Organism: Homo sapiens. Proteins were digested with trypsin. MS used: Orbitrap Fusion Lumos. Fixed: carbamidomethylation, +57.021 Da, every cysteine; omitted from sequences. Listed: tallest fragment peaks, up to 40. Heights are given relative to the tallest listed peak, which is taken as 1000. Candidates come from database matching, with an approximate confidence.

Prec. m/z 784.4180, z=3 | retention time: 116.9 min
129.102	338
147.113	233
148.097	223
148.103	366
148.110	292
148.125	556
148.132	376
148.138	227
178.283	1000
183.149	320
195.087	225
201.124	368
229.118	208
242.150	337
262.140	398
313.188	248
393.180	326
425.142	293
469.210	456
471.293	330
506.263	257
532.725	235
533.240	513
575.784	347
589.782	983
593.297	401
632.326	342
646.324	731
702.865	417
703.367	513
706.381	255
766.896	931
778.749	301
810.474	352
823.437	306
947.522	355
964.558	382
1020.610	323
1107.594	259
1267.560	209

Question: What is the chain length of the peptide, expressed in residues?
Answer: Residue count: 20.

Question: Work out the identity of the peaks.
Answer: 147.113 -> y1, 262.140 -> y2, 393.180 -> y3, 506.263 -> y4, 593.297 -> y5, 706.381 -> y6, 947.522 -> y8, 1107.594 -> y19++, 195.087 -> b2, 425.142 -> b4, 469.210 -> b8++, 533.240 -> b9++, 589.782 -> b10++, 646.324 -> b11++, 702.865 -> b12++, 766.896 -> b13++, 823.437 -> b14++, 129.102 -> y1-H2O, 778.749 -> prec-NH3+++, 201.124 -> int(IS), 229.118 -> int(DL), 242.150 -> int(QL), 703.367 -> b12++ iso1

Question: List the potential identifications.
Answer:
* HGDDLRQDQLILQIISLMDK [0.99]

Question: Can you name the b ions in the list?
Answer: b2, b4, b8, b9, b10, b11, b12, b13 and b14.

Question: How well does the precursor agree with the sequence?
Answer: Against the calculated m/z of 784.4178, the error is +0.3 ppm.

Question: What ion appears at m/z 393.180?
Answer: That peak, m/z 393.180, is y3: the last 3 residues (MDK), charge 1+.